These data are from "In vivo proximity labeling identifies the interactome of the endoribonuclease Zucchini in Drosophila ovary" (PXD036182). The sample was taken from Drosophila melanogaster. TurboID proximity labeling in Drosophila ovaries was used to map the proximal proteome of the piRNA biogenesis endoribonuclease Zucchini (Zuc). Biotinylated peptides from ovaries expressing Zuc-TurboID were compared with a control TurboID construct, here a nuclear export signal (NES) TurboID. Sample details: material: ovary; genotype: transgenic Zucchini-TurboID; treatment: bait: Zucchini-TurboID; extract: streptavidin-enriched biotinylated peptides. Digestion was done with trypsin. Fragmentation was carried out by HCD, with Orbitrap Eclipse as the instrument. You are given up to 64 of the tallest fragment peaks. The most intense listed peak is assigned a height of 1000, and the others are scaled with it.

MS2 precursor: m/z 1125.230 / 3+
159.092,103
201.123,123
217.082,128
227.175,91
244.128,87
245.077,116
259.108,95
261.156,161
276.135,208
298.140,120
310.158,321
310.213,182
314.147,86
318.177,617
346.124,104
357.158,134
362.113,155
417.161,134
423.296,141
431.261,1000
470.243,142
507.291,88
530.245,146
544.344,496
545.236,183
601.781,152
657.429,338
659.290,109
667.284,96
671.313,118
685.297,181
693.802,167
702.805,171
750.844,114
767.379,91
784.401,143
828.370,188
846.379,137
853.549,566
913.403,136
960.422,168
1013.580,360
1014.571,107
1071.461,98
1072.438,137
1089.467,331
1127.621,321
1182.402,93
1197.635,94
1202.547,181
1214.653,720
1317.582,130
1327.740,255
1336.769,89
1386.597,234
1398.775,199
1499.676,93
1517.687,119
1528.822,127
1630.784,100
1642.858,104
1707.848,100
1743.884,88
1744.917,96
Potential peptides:
1. FQESK[+226.0776]NELDSLLTDEALSNC[+57.0215]PVLILGNK [85%]
Modifications: biotinylation on K5 and carbamidomethylation on C20
Calculated mass: 3372.6581 Da
Intensity explained: 84%
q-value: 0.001
From protein: small monomeric GTPase (Sar1, Q9NFN8)
Precursor neutral mass: 3372.668 Da
Residues the ladder does not order: F1-Q2, E3-K5, D14-E15, P21-V22, N27-K28
Peak identities: 261.156 = y(2) | 318.177 = y(3) | 431.261 = y(4) | 544.344 = y(5) | 657.429 = y(6) | 853.549 = y(8) | 1013.580 = y(9) | 507.291 = y(9)++ | 1127.621 = y(10) | 1214.653 = y(11) | 1327.740 = y(12) | 1398.775 = y(13) | 1642.858 = y(15) | 1743.884 = y(16) | 276.135 = b(2) | 846.379 = b(5) | 960.422 = b(6) | 1089.467 = b(7) | 545.236 = b(7)++ | 1202.547 = b(8) | 601.781 = b(8)++ | 1317.582 = b(9) | 659.290 = b(9)++ | 702.805 = b(10)++ | 1517.687 = b(11) | 1630.784 = b(12) | 244.128 = y(2)-NH3 | 1197.635 = y(11)-NH3 | 259.108 = b(2)-NH3 | 828.370 = b(5)-H2O | 1071.461 = b(7)-H2O | 1072.438 = b(7)-NH3 | 1386.597 = b(10)-H2O | 693.802 = b(10)-H2O++ | 1499.676 = b(11)-H2O | 750.844 = b(11)-NH3++ | 201.123 = internal-SL | 217.082 = internal-ES | 227.175 = internal-LL | 245.077 = internal-DE | 310.213 = internal-PVL | 346.124 = internal-TDE | 357.158 = internal-C[+57.0215]PV | 362.113 = internal-SNC[+57.0215] | 417.161 = internal-TDEA | 423.296 = internal-PVLI | 470.243 = internal-C[+57.0215]PVL | 685.297 = internal-ESK[+226.0776]N